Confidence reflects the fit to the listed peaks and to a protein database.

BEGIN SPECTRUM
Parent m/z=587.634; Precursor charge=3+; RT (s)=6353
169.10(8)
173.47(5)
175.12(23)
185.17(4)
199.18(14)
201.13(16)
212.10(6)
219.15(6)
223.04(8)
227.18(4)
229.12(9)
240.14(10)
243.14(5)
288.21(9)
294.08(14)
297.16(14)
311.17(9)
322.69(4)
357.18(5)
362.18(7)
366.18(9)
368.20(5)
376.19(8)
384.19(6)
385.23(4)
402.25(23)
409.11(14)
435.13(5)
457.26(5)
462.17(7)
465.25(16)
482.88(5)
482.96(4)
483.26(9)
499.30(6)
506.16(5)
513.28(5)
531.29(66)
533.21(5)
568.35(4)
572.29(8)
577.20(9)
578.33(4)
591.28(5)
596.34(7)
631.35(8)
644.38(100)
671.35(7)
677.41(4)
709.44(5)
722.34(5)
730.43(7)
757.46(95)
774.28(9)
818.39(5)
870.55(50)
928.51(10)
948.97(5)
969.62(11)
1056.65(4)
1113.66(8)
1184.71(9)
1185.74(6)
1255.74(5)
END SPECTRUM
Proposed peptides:
#1 AC(+47.98)ADPAAGSVILLENLR [fairly high]
Modified residues: trioxidation on C2; Calculated mass: 1759.8774 Da; Share of listed intensity explained: 70%; Neutral mass: 1759.880 Da; Residues whose order the peaks leave open: A1-C2
Matched peaks:
ion	m/z
y5	644.38
y6	757.46
y4	531.29
y7	870.55
y1	175.12
y3	402.25
internal IL-CO	199.18
internal PAAG	297.16
b3	294.08
b4	409.11
y8	969.62
internal PAA	240.14
y2	288.21
b6	577.20
b9-H2O	774.28
y11	1184.71
internal PAAGSV	483.26
b2	223.04
internal PA	169.10
y10	1113.66
internal LE	243.14
b5	506.16
y4-H2O	513.28
y12	1255.74
internal LEN	357.18
y9	1056.65
y3-NH3	385.23
internal IL	227.18
y5^2+	322.69

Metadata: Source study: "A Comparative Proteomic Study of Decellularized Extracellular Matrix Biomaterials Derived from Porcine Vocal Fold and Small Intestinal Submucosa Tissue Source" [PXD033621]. Derived from Sus scrofa. Experimental condition: material: small intestinal submucosa; treatment: decellularized (commercial). Proteolytic enzyme: trypsin. Tandem mass spectra were obtained on Orbitrap Fusion.